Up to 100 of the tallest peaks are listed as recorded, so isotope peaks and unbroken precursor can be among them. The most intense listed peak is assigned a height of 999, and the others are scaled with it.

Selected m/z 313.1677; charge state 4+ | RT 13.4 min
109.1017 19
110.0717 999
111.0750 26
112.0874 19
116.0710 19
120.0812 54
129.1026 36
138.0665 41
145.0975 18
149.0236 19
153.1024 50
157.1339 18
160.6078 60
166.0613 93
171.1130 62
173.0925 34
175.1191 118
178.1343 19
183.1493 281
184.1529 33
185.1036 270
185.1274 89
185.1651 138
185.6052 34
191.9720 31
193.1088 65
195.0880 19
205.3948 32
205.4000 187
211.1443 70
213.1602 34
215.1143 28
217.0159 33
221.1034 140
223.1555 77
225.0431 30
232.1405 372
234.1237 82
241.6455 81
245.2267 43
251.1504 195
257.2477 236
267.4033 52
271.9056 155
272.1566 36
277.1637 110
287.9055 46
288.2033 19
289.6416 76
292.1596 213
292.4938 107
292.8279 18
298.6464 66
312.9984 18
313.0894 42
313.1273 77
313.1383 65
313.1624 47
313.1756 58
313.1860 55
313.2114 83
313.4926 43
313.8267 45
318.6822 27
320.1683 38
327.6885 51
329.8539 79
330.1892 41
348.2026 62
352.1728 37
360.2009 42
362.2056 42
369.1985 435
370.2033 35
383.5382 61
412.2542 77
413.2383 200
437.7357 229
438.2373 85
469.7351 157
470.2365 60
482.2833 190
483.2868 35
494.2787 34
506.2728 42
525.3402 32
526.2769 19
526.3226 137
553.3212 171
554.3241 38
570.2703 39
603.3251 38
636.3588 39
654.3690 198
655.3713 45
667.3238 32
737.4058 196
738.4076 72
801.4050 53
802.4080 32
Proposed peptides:
  TPLHM(ox)TALHGR: high
PTMs: oxidation on M5
Share of listed intensity explained: 62%
Backbone bonds with an ion: 10 of 10
From protein: Serine/threonine-protein phosphatase 6 regulatory ankyrin repeat subunit A (ANKRD28, O15084)
Species: Homo sapiens
Observed mass: 1248.642 Da
Residues whose order the peaks leave open: none
Annotation:
H immonium	110.0717
y3	369.1985
y2	232.1405
internal PL-CO	183.1493
y3++	185.1036
y8-CH4SO++	437.7357
y6	654.3690
y7-CH4SO	737.4058
internal LH	251.1504
y4	482.2833
y5	553.3212
y8++	469.7351
y1	175.1191
y5++	277.1637
internal AL	185.1274
y8-CH4SO++ M+1	438.2373
y4++	241.6455
internal LH-CO	223.1555
b5-H2O++	289.6416
y7-CH4SO M+1	738.4076
internal PL	211.1443
b5++	298.6464
internal PLH	348.2026
a2	171.1130
y10+++	383.5382
y8++ M+1	470.2365
y7	801.4050
y6++	327.6885
y10++++	287.9055
y6 M+1	655.3713
y6-H2O	636.3588
y5 M+1	554.3241
y3-NH3	352.1728
y4 M+1	483.2868
y3 M+1	370.2033
y9-CH4SO++	494.2787
internal TA	173.0925
y3++ M+1	185.6052
internal PL-CO M+1	184.1529
internal PLHM(ox)TA	667.3238
y7 M+1	802.4080
y2-NH3	215.1143
y6-H2O++	318.6822
H immonium M+1	111.0750
internal HG	195.0880
y9++	526.2769
R-NH3 immonium	112.0874
internal AL-CO	157.1339
internal TA-CO	145.0975

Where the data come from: Sample source (organism): Homo sapiens. Experimental condition: strain: HEK293; material: cells; method: SILAC labelling; fraction: 12. Digestion protease: trypsin. Fragmentation was done with HCD.